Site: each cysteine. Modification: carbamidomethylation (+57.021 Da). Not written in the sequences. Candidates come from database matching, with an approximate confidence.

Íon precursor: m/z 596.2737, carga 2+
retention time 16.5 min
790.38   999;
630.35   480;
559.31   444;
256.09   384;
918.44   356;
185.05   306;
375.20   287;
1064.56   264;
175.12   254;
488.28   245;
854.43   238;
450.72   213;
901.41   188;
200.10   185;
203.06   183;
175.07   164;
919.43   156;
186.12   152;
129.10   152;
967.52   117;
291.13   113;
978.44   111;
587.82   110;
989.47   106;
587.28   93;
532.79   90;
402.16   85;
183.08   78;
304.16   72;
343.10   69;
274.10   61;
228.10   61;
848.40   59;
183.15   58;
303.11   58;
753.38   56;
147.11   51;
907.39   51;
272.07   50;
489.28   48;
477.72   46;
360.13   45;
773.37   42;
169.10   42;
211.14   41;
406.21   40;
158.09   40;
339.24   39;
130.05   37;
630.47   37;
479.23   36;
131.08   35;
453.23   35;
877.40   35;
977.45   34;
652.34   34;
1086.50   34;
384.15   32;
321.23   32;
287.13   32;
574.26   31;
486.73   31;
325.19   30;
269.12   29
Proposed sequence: DSAQCAAIAER
Confidence in the match: confident, 99%
Alternative assignments: none
PTMs: only the fixed ones
Error: -1.8 ppm
Bond coverage: 9 of 10
Neutral mass: 1190.533 Da
Order taken from the database: D1-S2
Fragment matches: 790.38 y7, 630.35 y6, 559.31 y5, 256.09 b3-H2O, 918.44 y8, 185.05 b2-H2O, 375.20 y3, 175.12 y1, 488.28 y4, 450.72 y8-H2O^2, 901.41 y8-NH3, 200.10 AQ internal, 203.06 b2, 175.07 a2, 989.47 y9, 402.16 b4, 304.16 y2, 274.10 b3, 303.11 CAA internal, 360.13 AQC internal, 158.09 y1-NH3, 384.15 b4-H2O, 287.13 y2-NH3, 486.73 y9-NH3^2

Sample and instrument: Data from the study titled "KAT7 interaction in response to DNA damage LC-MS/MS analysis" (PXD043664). Species: Homo sapiens. Sample conditions: strain: HCT116; material: cells, KAT7 immunoprecipitate; extract: anti-KAT7 immunoprecipitation. The proteins were cleaved with trypsin. Instrument: Orbitrap Exploris 480, HCD.